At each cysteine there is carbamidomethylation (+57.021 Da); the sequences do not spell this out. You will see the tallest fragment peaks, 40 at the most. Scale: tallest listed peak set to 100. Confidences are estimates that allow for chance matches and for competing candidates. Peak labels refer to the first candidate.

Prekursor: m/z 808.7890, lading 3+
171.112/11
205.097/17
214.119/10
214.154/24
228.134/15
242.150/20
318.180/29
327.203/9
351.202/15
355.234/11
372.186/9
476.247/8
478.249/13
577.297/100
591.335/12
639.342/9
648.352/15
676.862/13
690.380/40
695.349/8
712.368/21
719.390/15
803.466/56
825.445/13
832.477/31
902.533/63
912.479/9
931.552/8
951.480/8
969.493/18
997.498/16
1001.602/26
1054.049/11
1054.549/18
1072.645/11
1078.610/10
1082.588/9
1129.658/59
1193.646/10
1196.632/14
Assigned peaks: y3 at 351.202, y5 at 577.297, y6 at 690.380, y7 at 803.466, y8 at 902.533, y9 at 1001.602, y10 at 1072.645, y11 at 1129.658, b2 at 242.150, b3 at 355.234, b7 at 712.368, b8 at 825.445, b9 at 912.479, b10 at 969.493, b11 at 1082.588, b12 at 1196.632, b10-H2O at 951.480, a2 at 214.154, int LG at 171.112, int GF at 205.097, int NV at 214.119, int LN at 228.134, int LNV at 327.203, int SGLN at 372.186
Peptide call: QILGN[Deamidated]GQLSGLNVGAVVILPEGFK, strong; else QILGNGQ[Deamidated]LSGLNVGAVVILPEGFK, very weak
Mods: deamidation on N5 | Elemental formula: C110H182N28O33 | Monoisotopic mass: 2423.3424 Da | Explained intensity: 72% | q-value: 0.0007 | Neutral mass: 2423.345 Da | Order not fixed by the main ion series: Q1-I2, G4-Q7, P20-E21, G22-K24

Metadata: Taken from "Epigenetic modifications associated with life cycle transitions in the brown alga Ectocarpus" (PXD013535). Organism of origin: Ectocarpus siliculosus. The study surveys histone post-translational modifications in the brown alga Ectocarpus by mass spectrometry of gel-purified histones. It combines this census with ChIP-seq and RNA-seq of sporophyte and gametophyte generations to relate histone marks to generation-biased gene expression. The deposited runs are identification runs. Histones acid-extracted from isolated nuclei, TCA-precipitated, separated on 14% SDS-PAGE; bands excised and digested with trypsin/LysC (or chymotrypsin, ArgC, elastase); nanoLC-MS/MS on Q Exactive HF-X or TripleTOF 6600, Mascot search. Proteins were cut into peptides with trypsin. MS instrument: Q Exactive HF-X | fragmentation: HCD.